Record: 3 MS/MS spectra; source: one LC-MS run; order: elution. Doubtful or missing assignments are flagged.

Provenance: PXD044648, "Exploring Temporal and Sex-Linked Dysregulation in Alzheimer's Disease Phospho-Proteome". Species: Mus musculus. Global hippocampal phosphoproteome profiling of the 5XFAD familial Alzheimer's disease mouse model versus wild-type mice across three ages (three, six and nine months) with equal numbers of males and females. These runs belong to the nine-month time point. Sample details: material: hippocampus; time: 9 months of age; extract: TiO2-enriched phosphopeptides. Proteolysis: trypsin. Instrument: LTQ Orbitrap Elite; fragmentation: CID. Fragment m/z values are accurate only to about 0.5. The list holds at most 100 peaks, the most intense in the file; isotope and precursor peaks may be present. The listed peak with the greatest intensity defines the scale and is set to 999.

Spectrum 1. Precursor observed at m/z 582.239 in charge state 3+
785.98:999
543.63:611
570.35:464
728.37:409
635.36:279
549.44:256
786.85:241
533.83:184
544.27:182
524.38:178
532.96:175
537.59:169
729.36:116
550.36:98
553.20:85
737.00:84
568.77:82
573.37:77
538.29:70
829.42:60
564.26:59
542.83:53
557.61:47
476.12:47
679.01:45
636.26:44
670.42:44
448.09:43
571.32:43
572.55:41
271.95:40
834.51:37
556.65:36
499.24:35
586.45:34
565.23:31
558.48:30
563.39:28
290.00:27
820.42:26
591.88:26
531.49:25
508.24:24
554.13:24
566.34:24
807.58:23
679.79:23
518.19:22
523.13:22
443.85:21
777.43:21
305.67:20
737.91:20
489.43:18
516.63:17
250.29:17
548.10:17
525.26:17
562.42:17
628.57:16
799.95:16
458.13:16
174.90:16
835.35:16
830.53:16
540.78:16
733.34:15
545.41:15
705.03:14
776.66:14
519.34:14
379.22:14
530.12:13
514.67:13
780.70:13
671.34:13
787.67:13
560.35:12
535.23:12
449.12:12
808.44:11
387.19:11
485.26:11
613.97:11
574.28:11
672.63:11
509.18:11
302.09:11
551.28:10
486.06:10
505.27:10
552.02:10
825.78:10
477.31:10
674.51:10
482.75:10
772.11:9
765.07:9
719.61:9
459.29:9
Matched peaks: y7++ (443.85), y8++ +E (508.24), y9++ +S(+79.97) (591.88), y10++ +S (635.36), y11++ +W (728.37), y12++ +D (785.98), y12+++ (524.38), y13++ +S (829.42), y13+++ (553.20), b3 +SSD (290.00), b4 +W (476.12), b5 +S (563.39), y9-H3PO4++ (542.83), y10-H3PO4++ (586.45), y12-H3PO4++ (737.00), b4 13C (477.31)
Peptide candidates:
#1 SSDWSS(+79.97)EEEEPVRK	fairly confident
#2 SSDWS(+79.97)SEEEEPVRK	doubtful
Elemental formula: C69H106N19O32P | Protein match: Atlastin-1 (Atl1, Q8BH66) | Neutral mass: 1743.695 Da | Order not shown by the fragments: E8-K14

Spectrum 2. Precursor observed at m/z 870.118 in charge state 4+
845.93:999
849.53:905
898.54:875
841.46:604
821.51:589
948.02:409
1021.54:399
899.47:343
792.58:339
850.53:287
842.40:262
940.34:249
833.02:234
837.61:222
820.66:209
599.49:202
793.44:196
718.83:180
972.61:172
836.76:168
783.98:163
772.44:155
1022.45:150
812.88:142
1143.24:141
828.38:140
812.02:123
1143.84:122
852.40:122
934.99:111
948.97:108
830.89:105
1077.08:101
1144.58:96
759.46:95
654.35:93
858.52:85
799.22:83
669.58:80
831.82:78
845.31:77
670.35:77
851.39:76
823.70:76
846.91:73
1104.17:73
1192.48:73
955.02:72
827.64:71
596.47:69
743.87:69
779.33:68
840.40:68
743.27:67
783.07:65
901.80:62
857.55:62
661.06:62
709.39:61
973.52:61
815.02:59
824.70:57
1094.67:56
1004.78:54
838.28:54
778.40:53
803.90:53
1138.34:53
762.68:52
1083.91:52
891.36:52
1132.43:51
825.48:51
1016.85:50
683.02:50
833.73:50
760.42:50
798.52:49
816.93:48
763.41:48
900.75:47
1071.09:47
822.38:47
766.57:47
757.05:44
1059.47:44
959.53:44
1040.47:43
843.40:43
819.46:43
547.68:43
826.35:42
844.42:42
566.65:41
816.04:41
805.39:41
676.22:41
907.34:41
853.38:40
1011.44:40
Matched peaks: y16++ (898.54), y16+++ (599.49), y17++ +V (948.02), y18++ +F (1021.54), y20++ +DE (1143.84), b8 (891.36), b11 +DGE (1192.48), b12++ +D (654.35), b14++ +EF (792.58), b22+++ (799.22), b23+++ +D (837.61), b7-H2O (759.46), b15-H2O++ (833.02), y16-H3PO4++ or y15++ (849.53), y25+++ or b25+++ (934.99), y18-H3PO4++ or y26+++ (972.61), prec-H3PO4++++ (845.93)
Peptide candidates:
#1 VKAS(+79.97)PITNDGEDEFVPSDGLDKDEYAFS(+79.97)SGK	doubtful
#2 VKAS(+79.97)PITNDGEDEFVPSDGLDKDEYAFSS(+79.97)GK	doubtful
#3 VKAS(+79.97)PITNDGEDEFVPS(+79.97)DGLDKDEYAFSSGK	doubtful
#4 VKAS(+79.97)PITNDGEDEFVPSDGLDKDEY(+79.97)AFSSGK	doubtful
Protein match: DNA topoisomerase 2-beta (Top2b, Q64511) | Neutral mass: 3476.443 Da

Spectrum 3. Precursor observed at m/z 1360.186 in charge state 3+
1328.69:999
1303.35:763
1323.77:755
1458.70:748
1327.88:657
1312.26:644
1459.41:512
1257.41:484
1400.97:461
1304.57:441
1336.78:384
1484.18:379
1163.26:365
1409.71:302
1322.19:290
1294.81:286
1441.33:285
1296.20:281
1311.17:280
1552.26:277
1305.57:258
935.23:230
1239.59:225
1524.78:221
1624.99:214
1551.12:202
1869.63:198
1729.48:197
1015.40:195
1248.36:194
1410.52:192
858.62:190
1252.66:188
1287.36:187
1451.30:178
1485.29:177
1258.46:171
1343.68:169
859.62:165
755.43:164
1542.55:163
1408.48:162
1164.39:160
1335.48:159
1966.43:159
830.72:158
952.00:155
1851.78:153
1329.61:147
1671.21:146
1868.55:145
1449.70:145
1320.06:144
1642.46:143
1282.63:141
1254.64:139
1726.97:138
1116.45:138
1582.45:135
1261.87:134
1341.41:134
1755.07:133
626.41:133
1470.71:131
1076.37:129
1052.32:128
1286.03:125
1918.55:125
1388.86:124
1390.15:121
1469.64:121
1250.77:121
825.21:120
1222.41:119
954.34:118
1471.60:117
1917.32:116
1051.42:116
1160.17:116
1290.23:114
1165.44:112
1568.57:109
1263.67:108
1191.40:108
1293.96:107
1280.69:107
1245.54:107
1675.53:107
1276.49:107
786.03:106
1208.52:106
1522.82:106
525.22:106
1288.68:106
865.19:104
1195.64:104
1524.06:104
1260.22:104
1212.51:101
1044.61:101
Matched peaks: y9 (1051.42), y18++ (952.00), y22++ (1160.17), y23++ +A (1195.64), y25++ +NS (1296.20), y28++ +PLD (1458.70), y30++ +GA (1522.82), y31++ +G (1551.12), y32++ +F (1624.99), b12 (1163.26), y27-H2O++ (1400.97), b15-H2O (1470.71), y28-H3PO4++ or y27++ (1409.71), prec-H3PO4+++ (1327.88), b12 13C (1164.39), b15-H2O 13C (1471.60)
Peptide candidates:
#1 DAEEALDSFGGAPLDNSADDADADGPGDS(+79.97)GDGEDELEMTK	leaning
#2 DAEEALDSFGGAPLDNS(+79.97)ADDADADGPGDSGDGEDELEMTK	doubtful
Protein match: Voltage-gated potassium channel KCNC1 (Kcnc1, P15388) | Neutral mass: 4077.536 Da